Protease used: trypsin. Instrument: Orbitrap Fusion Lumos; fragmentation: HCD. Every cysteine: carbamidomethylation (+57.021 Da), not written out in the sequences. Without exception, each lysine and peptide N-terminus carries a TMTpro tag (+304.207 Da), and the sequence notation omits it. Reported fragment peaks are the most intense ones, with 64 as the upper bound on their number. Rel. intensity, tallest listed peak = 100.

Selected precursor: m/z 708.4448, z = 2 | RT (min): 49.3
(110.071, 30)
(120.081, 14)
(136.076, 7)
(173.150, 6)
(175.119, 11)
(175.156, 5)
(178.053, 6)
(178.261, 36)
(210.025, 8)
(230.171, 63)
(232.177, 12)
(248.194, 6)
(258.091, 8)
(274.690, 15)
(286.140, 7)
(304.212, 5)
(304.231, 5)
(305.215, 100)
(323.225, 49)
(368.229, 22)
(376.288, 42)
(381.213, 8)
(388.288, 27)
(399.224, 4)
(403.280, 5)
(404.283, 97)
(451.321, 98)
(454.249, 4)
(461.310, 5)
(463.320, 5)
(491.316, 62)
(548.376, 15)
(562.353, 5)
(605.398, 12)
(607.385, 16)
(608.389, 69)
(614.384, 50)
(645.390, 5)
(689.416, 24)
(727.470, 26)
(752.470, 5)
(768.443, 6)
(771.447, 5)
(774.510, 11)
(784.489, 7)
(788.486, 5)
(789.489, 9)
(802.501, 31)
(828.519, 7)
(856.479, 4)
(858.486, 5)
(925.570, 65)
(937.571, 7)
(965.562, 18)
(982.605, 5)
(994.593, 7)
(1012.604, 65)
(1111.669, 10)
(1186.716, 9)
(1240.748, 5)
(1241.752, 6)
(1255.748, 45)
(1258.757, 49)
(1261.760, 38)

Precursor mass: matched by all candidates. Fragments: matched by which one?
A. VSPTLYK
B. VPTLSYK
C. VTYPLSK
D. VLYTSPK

Result: A, VSPTLYK. How many b and y ions does each candidate match? 11 for A, 6 for B, 4 for C and 5 for D.

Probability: 0.99
Ion assignments:
* 136.08 = imm(Y)
* 286.14 = int(SPT)
* 305.22 = intact tag
* 376.29 = a1
* 399.22 = int(SPTL)
* 404.28 = b1
* 451.32 = y1
* 463.32 = a2
* 491.32 = b2
* 614.38 = y2
* 689.42 = b4
* 727.47 = y3
* 774.51 = a5
* 784.49 = b5-H2O
* 802.50 = b5
* 828.52 = y4
* 925.57 = y5
* 937.57 = a6
* 965.56 = b6
* 994.59 = y6-H2O
* 1012.60 = y6